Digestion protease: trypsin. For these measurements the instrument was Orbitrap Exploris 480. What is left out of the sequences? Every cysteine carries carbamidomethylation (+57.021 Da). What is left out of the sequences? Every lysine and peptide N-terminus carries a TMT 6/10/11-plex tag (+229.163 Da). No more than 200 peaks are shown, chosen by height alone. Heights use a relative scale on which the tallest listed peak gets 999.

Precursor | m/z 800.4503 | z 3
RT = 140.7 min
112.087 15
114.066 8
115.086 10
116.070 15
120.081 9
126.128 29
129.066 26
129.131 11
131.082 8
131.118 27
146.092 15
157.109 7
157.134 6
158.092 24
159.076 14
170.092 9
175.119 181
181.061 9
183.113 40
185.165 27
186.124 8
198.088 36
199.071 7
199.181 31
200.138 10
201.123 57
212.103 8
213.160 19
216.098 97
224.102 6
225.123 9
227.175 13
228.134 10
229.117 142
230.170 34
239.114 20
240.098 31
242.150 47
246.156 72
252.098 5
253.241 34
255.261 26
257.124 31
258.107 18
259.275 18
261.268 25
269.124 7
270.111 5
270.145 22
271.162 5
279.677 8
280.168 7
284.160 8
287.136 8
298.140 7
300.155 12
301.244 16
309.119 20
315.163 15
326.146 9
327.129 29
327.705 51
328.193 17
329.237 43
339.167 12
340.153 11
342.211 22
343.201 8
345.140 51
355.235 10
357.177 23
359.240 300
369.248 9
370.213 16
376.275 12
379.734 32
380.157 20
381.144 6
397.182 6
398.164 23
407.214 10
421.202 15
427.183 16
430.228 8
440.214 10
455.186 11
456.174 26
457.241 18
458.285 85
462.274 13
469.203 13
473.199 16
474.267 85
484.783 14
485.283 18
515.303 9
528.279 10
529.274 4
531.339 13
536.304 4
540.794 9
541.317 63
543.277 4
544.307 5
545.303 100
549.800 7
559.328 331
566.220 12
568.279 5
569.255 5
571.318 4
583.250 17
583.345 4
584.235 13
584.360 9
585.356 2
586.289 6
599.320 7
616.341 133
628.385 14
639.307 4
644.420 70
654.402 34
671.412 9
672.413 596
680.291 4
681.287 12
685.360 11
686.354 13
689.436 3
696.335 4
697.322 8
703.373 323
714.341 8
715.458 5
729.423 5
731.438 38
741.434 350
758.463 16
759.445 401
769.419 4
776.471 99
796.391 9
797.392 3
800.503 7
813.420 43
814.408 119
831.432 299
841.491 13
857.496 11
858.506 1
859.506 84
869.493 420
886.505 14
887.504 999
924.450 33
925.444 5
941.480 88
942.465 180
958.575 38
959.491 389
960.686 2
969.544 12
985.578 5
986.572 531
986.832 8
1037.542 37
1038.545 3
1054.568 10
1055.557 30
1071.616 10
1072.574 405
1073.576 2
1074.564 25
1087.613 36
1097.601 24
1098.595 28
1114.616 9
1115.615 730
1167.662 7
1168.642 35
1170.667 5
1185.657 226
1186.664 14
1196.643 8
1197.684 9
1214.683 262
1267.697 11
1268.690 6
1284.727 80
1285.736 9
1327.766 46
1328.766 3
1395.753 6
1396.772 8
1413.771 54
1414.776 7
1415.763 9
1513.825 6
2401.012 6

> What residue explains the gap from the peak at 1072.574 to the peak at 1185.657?
The gap amounts to 113.083; the matching residue is leucine or isoleucine (L/I) at residue mass 113.084.

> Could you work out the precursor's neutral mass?
Take the m/z, subtract 1.00728, multiply what remains by 3, and you get 2398.329 Da.

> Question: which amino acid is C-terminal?
The residue is arginine (R).

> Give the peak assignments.
175.119 [y1]; 246.156 [y2]; 359.240 [y3]; 474.267 [y4]; 545.303 [y5]; 616.341 [y6]; 703.373 [y7]; 831.432 [y8]; 959.491 [y9]; 1072.574 [y10]; 1185.657 [y11]; 1284.727 [y12]; 1413.771 [y13]; 329.237 [b1]; 458.285 [b2]; 559.328 [b3]; 672.413 [b4]; 759.445 [b5]; 887.504 [b6]; 986.572 [b7]; 1115.615 [b8]; 1214.683 [b9]; 1327.766 [b10]; 157.109 [y1-H2O]; 158.092 [y1-NH3]; 342.211 [y3-NH3]; 457.241 [y4-NH3]; 528.279 [y5-NH3]; 599.320 [y6-NH3]; 685.360 [y7-H2O]; 813.420 [y8-H2O]; 814.408 [y8-NH3]; 407.214 [y8-H2O^2]; 941.480 [y9-H2O]; 942.465 [y9-NH3]; 1054.568 [y10-H2O]; 1055.557 [y10-NH3]; 1168.642 [y11-NH3]; 1267.697 [y12-NH3]; 1395.753 [y13-H2O]; 541.317 [b3-H2O]; 654.402 [b4-H2O]; 741.434 [b5-H2O]; 869.493 [b6-H2O]; 969.544 [b7-NH3]; 1097.601 [b8-H2O]; 1098.595 [b8-NH3]; 301.244 [a1]; 531.339 [a3]; 644.420 [a4]; 859.506 [a6]; 958.575 [a7]; 1087.613 [a8]; 131.082 [internal SA-CO]; 159.076 [internal SA]; 183.113 [internal LS-H2O]; 185.165 [internal VI-CO]; 198.088 [internal SQ-H2O]; 199.181 [internal IL-CO]; 200.138 [internal QV-CO]; 201.123 [internal LS]; 213.160 [internal VI]; 216.098 [internal SQ]; 227.175 [internal IL]; 228.134 [internal QV]; 229.117 [internal VE]; 242.150 [internal LQ]; 257.124 [internal QQ]; 258.107 [internal AAD]; 269.124 [internal QSA-H2O]; 287.136 [internal QSA]; 300.155 [internal ADI]; 339.167 [internal QVE-H2O]; 345.140 [internal SAAD]; 355.235 [internal ILQ]; 357.177 [internal QVE]; 430.228 [internal TLSQ]; 112.087 [imm(R-NH3)]; 230.170 [intact tag]; 126.128 [reporter ion]; 129.131 [reporter ion]; 1073.576 [y10 iso1]; 1186.664 [y11 iso1]; 1268.690 [y12-NH3 iso1]; 1285.736 [y12 iso1]; 1328.766 [b10 iso1]; 1414.776 [y13 iso1]

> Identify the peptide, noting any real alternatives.
1. VETLSQVEVILQQSAADIAR - 99%

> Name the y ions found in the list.
y1, y2, y3, y4, y5, y6, y7, y8, y9, y10, y11, y12 and y13.

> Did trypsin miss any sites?
Zero.